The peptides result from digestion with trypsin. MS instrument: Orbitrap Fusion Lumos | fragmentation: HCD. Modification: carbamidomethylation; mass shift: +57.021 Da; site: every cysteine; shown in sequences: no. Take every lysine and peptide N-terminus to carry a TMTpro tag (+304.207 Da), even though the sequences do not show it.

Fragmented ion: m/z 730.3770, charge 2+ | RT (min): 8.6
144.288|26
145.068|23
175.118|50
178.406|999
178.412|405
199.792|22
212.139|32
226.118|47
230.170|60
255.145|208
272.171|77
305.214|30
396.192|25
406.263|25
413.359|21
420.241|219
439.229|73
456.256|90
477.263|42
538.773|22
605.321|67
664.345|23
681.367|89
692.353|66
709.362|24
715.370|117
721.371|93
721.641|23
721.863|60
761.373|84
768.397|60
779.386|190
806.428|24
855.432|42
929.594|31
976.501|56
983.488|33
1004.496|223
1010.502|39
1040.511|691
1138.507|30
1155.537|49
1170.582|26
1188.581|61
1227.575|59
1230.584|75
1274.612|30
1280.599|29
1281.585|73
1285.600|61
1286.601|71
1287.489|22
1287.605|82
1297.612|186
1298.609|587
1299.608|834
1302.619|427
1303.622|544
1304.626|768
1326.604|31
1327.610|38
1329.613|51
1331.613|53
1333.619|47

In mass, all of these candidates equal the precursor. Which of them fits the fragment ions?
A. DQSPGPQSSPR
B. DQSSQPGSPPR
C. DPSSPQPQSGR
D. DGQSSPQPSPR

D
A count of matched b and y ions gives 5 for A, 7 for B, 3 for C and 15 for D.

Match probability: 99%
Peak identities: y1 +R 175.118 | y2 +P 272.171 | y4 +PS 456.256 | y6 +PQ 681.367 | y7 +S 768.397 | y8 +S 855.432 | y9 +Q 983.488 | y10 +G 1040.511 | b1 +D 420.241 | b2 +G 477.263 | b3 +Q 605.321 | b4 +S 692.353 | b5 +S 779.386 | b7 +PQ 1004.496 | b9 +PS 1188.581 | y2-NH3 255.145 | y4-NH3 439.229 | y6-NH3 664.345 | b5-H2O 761.373 | a7 976.501 | p-H2O^2 721.371 | p-NH3^2 721.863 | whole tag 305.214